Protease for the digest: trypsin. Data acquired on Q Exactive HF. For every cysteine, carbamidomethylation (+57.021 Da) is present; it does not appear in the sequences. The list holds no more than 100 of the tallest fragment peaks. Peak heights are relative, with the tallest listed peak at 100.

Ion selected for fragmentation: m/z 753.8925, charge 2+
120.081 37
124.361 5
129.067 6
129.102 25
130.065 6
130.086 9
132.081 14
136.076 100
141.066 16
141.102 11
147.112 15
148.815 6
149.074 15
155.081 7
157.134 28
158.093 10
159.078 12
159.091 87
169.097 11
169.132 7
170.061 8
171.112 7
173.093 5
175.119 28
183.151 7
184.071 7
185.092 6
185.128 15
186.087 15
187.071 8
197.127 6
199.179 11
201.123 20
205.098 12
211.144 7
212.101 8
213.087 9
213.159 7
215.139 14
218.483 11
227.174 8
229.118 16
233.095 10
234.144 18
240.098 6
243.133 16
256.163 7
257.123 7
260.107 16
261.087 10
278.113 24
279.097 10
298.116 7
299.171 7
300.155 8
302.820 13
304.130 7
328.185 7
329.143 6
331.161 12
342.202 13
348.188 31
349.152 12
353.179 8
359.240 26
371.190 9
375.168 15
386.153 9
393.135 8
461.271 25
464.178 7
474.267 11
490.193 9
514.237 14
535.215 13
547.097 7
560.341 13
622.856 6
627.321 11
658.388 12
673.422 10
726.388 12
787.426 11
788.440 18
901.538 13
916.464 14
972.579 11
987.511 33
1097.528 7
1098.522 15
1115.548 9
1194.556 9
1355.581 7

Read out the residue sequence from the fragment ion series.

Precursor m/z = 753.8925, charge = 2+, neutral mass = 1505.770 Da.

With water plus a proton (19.018) as the starting point, the y ladder from the C-terminus reads:
y1 147.112: +128.094 = K
y2 234.144: +87.032 = S
y3 348.188: +114.044 = N
y4 461.271: +113.083 = L/I
y5 560.341: +99.070 = V
y6 673.422: +113.081 = L/I
y7 788.440: +115.018 = D
y8 901.538: +113.098 = L/I
y9 972.579: +71.041 = A
Going from the last y ion to the whole peptide (MH+): 534.20 = an unresolved gap

b ladder as read from the N-terminus, with a proton (1.007) as the base:
b? 187.071: +186.064 = maybe W, or A + D, or E + G; order not shown
b? 464.178: +277.107 = maybe N + Y; order not shown
b? 535.215: +71.037 = A

That gives [gap 186.064][gap 277.107]AALDLVLNSK; these steps do not settle the rest. Each L may be isoleucine.

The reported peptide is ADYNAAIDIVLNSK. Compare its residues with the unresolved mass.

186.064: AD, 186.064 by calculation
277.107: YN, 277.106 by calculation
The peptide's calculated mass is 1505.773 Da.

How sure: 99%
Fragment ions: 136.076 is immonium Y, 348.188 is y3, 461.271 is y4, 129.102 is y1-18, 234.144 is y2, 788.440 is y7, 147.112 is y1, 342.202 is IDI internal, 535.215 is b5, 901.538 is y8, 560.341 is y5, 331.161 is y3-17, 349.152 is YNA internal, 159.078 is a2, 972.579 is y9, 673.422 is y6, 130.086 is y1-17, 371.190 is AAID internal, 187.071 is b2, 300.155 is AID internal, 257.123 is NAA internal, 464.178 is b4, 328.185 is DIV internal, 256.163 is AAI internal